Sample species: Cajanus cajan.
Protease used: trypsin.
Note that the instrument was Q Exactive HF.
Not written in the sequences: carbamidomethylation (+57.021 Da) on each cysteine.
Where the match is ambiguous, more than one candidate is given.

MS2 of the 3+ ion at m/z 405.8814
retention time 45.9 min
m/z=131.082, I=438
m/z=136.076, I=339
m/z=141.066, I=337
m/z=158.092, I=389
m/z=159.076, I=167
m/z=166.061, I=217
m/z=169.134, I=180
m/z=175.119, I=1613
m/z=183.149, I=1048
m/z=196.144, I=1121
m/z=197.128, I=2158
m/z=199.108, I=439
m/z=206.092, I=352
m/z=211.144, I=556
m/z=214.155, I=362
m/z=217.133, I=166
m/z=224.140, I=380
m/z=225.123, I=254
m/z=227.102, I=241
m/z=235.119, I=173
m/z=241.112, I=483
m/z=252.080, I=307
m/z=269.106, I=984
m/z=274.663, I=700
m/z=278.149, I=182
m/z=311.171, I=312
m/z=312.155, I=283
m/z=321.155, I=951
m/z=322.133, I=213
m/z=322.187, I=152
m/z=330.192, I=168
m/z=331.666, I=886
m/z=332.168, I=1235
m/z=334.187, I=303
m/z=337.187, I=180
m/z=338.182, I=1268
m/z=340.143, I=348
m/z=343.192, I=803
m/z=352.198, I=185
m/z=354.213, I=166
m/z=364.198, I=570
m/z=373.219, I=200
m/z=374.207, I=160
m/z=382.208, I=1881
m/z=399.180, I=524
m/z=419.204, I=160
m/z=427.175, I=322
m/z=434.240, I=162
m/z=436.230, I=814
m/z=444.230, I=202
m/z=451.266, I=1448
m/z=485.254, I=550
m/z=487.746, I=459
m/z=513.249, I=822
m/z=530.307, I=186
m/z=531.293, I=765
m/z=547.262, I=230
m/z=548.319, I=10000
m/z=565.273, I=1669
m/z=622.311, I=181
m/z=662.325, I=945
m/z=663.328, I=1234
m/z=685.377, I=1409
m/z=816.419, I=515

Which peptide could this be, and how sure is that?
QLSAMHPIYR
How sure: 99%

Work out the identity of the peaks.
int. SA-CO = 131.082 | imm Y = 136.076 | int. SA-H2O = 141.066 | y1-NH3 = 158.092 | int. SA = 159.076 | y1 = 175.119 | int. PI-CO = 183.149 | int. PI = 211.144 | a2 = 214.155 | b2-H2O = 224.140 | b2-NH3 = 225.123 | int. HP = 235.119 | int. MH-CO = 241.112 | int. MH = 269.106 | y4++ = 274.663 | b3-H2O = 311.171 | b3-NH3 = 312.155 | y2-NH3 = 321.155 | y2 = 338.182 | int. AMH = 340.143 | y5++ = 343.192 | int. PIY = 374.207 | b4-H2O = 382.208 | int. SAMH = 427.175 | y3-NH3 = 434.240 | y7++ = 444.230 | y3 = 451.266 | y8++ = 487.746 | b5-H2O = 513.249 | y4-H2O = 530.307 | y4-NH3 = 531.293 | y4 = 548.319 | y5 = 685.377 | y6 = 816.419

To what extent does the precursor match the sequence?
The calculated m/z comes out at 405.8816, for an error of -0.5 ppm.

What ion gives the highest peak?
That's y4 at m/z 548.319, in other words the last 4 residues (PIYR), charge 1+.

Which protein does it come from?
Lipoxygenase (KK1_021865, A0A151TMH0), residues 578 to 587.